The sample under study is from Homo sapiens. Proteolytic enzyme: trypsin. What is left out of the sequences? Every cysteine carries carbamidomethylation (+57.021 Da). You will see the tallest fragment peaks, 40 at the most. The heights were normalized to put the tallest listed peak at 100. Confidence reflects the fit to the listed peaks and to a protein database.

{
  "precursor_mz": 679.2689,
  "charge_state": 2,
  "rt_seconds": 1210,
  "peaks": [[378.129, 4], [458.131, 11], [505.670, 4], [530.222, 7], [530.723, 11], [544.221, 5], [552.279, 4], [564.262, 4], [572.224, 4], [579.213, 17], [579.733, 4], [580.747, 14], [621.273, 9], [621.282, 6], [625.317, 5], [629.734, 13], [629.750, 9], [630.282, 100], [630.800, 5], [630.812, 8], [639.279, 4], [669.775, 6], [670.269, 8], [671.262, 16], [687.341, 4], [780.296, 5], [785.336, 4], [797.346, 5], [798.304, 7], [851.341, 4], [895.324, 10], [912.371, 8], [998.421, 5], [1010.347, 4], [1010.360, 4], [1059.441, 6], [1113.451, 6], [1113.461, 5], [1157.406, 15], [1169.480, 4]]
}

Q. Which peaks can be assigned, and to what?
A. {"parent-98^2": 630.282, "y9^2": 579.213, "y9": 1157.406, "y10-98^2": 580.747, "y10^2": 629.734, "y7": 895.324, "y8-98": 912.371, "parent-18^2": 670.269, "y9-98^2": 530.222, "y9-98": 1059.441, "b10-98": 1113.451, "y6": 780.296, "b9-98": 998.421, "y7-98": 797.346, "y8^2": 505.670, "y8": 1010.347, "internal-FDD": 378.129}

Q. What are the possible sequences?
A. VTFDDHDS[Phospho]VDK (very high)